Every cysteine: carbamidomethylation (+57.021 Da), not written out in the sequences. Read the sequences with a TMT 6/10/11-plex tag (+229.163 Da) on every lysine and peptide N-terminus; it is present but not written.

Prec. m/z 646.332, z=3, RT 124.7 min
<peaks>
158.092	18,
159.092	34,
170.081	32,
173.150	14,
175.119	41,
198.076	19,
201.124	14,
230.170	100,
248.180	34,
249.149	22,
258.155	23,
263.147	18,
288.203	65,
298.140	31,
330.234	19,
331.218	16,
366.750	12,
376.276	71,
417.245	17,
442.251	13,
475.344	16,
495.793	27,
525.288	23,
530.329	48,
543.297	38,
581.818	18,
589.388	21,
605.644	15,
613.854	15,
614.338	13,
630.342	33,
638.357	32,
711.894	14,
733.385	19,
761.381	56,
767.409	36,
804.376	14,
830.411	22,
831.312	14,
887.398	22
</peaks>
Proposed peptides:
#1 QNTGMWESNANVK (prob. 90%)
Mods: only the fixed ones
Formula: C77[13C]8H135N21[15N]2O26S
Share of listed intensity explained: 33%
Cleavages seen: 5 of 12
Taxon: Homo sapiens
Measured neutral mass: 1935.974 Da
Peak labels:
- 376.28: y1
- 475.34: y2
- 589.39: y3
- 630.34: b4
- 761.38: b5
- 330.23: a1
- 733.39: a5
- 159.09: imm(W)
- 230.17: whole tag

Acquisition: Source species: Homo sapiens. Sample details: material: lung tissue; clinical group: never-smoker lung adenocarcinoma without EGFR or ALK alteration; extract: tryptic peptides, high-pH reversed-phase fraction, global proteome; fraction: 16. The protein sample was treated with trypsin for digestion. Measured on Q Exactive (HCD).